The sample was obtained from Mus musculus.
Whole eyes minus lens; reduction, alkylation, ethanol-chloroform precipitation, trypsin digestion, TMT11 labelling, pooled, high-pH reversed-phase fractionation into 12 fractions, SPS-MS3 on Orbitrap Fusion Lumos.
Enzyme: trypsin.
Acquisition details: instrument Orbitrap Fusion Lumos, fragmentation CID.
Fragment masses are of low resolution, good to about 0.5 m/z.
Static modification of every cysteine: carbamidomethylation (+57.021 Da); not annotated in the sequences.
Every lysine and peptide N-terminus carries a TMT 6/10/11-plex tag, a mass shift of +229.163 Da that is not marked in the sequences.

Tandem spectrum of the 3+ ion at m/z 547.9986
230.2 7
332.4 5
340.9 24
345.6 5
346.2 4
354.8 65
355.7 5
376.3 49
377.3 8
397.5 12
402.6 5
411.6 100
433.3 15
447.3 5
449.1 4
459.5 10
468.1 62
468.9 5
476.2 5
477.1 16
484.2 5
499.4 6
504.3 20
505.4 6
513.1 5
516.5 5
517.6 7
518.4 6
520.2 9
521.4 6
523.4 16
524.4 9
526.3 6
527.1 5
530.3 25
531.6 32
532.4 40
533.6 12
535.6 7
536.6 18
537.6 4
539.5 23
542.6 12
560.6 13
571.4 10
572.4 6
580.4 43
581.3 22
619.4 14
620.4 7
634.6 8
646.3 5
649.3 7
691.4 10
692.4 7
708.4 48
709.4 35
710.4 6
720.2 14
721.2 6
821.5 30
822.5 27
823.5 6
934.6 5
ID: LNNHLLQGFK (confidence 98%)
Modifications: only the fixed ones
Precursor mass error: -1.7 ppm
Cleavages seen: 4 of 9
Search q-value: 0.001
Source protein: Alpha-2-HS-glycoprotein (Ahsg, P29699)
Position in protein: 48-57
Protein's organism: Mus musculus
Measured neutral mass: 1640.974 Da
Cleavage: one end was not made by the enzyme
Fragment assignments: b4++ or y4++ 354.8 | y1 376.3 | y1 M+1 377.3 | y5++ or b5++ 411.6 | y6++ or b6++ 468.1 | y2 523.4 | b7++ 531.6 | y7++ 536.6 | b8++ 560.6 | b3 571.4 | y3 580.4 | y3 M+1 581.3 | b4-NH3 or y4-NH3 691.4 | y4 or b4 708.4 | y5 or b5 821.5